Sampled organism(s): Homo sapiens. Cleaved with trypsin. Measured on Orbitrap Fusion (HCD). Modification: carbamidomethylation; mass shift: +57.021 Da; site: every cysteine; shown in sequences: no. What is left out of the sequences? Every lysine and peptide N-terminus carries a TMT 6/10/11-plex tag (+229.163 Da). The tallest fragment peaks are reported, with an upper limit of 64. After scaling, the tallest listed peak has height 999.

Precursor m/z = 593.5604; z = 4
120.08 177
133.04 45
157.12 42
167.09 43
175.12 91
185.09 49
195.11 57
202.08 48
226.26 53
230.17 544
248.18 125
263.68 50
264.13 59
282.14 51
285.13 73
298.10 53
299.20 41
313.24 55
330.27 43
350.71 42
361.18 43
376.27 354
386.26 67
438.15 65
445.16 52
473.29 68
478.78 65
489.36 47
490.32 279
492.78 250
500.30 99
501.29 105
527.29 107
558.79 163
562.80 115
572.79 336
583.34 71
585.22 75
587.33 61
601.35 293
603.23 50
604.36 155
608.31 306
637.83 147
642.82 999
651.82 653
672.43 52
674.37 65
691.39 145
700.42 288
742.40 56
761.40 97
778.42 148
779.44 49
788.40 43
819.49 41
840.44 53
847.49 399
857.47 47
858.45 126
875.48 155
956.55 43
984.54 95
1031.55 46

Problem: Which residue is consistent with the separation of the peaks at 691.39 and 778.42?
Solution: The step is 87.03; serine (S) has residue mass 87.03 and matches it.

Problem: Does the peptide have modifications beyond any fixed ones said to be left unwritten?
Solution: Modifications to report: none.

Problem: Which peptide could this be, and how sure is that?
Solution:
#1 GVNTVFHCASPPPSSNNK, probability 99%

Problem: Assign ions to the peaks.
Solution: 642.82 b10-H2O++, 651.82 b10++, 230.17 whole tag, 847.49 b6, 376.27 y1, 572.79 b8++, 608.31 b9++, 601.35 b4, 700.42 b5, 490.32 y2, 492.78 b7++, 120.08 imm. F, 604.36 y3, 875.48 y6, 778.42 y5, 691.39 y4, 858.45 y6-NH3, 500.30 b3, 761.40 y5-NH3, 984.54 b7, 285.13 internal-FH, 583.34 b4-H2O, 473.29 y2-NH3, 386.26 b2, 674.37 y4-NH3, 587.33 y3-NH3, 264.13 internal-SPP-H2O, 195.11 internal-PP, 298.10 internal-HC, 672.43 a5, 445.16 internal-FHC, 282.14 internal-SPP, 185.09 internal-SP, 202.08 internal-SN, 857.47 y6-H2O, 133.04 imm. C(cam), 788.40 b13-H2O++, 956.55 a7, 819.49 a6

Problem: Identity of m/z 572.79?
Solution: m/z 572.79 corresponds to b8++, i.e. the first 8 residues (GVNTVFHC), charge 2+.

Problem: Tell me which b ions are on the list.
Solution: b2, b3, b4, b5, b6, b7, b8, b9 and b10.

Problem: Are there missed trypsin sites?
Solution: It has none.